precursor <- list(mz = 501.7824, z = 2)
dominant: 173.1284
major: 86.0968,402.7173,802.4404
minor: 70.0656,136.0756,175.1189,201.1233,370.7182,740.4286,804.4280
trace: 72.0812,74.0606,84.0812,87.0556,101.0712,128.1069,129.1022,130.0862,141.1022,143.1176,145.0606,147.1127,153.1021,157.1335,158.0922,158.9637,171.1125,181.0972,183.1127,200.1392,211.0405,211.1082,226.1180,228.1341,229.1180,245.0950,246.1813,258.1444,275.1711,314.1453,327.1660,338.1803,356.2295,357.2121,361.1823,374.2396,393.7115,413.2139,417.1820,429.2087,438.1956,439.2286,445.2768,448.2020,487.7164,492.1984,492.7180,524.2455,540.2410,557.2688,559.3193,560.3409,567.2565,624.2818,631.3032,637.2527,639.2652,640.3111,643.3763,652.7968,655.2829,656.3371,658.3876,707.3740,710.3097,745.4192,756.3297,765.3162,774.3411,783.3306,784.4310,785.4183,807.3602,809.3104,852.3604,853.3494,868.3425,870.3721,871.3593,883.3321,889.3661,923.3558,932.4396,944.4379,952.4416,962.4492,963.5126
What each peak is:
y1 147.1127
y2 246.1813
y3 374.2396
y4 445.2768
y5 559.3193
y6 658.3876
y7 745.4192
y8 802.4404
b2 201.1233
b3 258.1444
y1-H2O 129.1022
y1-NH3 130.0862
y3-H2O 356.2295
y3-NH3 357.2121
y8-H2O 784.4310
y8-NH3 785.4183
b2-H2O 183.1127
b4-H2O 327.1660
a2 173.1284
LG-CO internal 143.1176
GS internal 145.0606
LG internal 171.1125
QV-CO internal 200.1392
QV internal 228.1341
NAQ internal 314.1453
VNAQ internal 413.2139
immonium V 72.0812
immonium K-NH3 84.0812
immonium L/I 86.0968
immonium N 87.0556
immonium Q 101.0712
Best match: SLGSVNAQVK
Match probability: 0.99
Modifications: none
Formula: C42H75N13O15
Calculated monoisotopic mass: 1001.5506 Da
Backbone bonds with an ion: 8 of 9
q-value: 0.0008
From protein: Uncharacterized protein (NVIE_016740, A0A060HS03)
Position in protein: 92-101
Specificity: one end was not made by the enzyme
Residues whose order the peaks leave open: S1-L2

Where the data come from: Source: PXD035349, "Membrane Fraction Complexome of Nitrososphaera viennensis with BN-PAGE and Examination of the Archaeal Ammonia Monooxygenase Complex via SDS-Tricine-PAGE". The sample was taken from Nitrososphaera viennensis EN76. The sample: strain: EN76; material: membrane fraction; medium: freshwater medium with ammonium chloride and pyruvate; setting: continuous bioreactor culture; extract: n-dodecyl-beta-D-maltoside solubilised membrane proteins, gel bands. The peptides come from proteins digested with trypsin. Run on Q Exactive HF. Charge deconvolution was applied to those fragments whose charge was readable.